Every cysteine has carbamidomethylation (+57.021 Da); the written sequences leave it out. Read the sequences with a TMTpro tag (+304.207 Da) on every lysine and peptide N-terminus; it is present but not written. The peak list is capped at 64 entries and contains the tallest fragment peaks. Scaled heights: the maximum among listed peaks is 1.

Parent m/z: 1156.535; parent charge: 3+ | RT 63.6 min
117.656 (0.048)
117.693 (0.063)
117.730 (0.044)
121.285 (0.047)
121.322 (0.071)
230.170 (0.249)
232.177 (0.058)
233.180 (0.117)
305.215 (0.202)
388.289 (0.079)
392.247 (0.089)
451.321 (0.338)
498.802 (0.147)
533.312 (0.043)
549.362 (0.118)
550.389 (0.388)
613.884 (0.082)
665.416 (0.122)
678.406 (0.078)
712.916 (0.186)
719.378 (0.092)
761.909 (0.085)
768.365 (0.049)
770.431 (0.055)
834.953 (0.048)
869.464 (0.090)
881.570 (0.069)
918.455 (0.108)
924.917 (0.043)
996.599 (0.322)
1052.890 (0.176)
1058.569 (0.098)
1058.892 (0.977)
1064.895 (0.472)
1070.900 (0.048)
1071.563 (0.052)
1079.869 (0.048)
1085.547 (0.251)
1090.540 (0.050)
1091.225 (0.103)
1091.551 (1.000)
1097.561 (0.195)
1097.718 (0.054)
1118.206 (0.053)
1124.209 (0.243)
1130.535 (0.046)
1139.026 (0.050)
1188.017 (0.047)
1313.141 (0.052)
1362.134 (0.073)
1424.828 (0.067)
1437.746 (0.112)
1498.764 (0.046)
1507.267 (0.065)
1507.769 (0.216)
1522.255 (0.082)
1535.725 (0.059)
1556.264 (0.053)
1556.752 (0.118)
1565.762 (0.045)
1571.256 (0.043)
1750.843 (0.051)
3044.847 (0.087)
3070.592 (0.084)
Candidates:
1. SGKNS(+79.97)QEDS(+79.97)EDS(+79.97)EEKDVK	90%
Theoretical neutral mass: 3466.5937 Da; Matched intensity: 24%; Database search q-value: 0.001; Protein's organism: Mus musculus; Observed mass: 3466.583 Da; Residues whose order the peaks leave open: G2-K3, N4-D11
Peak identities:
mz,ion
305.215,cleaved tag
392.247,b1+
451.321,y1+
549.362,y4++
550.389,y2+
613.884,y5++
665.416,y3+
678.406,y6++
712.916,y7-H3PO4++
761.909,y7++
770.431,y8-H3PO4++
834.953,y9-H3PO4++
881.570,b3+
918.455,y10-H3PO4++
1097.718,y4+
1188.017,y14-H3PO4++
1424.828,y7-H3PO4+

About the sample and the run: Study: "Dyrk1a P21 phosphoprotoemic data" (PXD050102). This one is from Mus musculus. Experimental condition: material: whole brain; time: postnatal day 21; extract: phosphopeptide immunoaffinity enrichment. Proteins were proteolysed with trypsin. The spectra come from Orbitrap Fusion, and fragmentation was by HCD.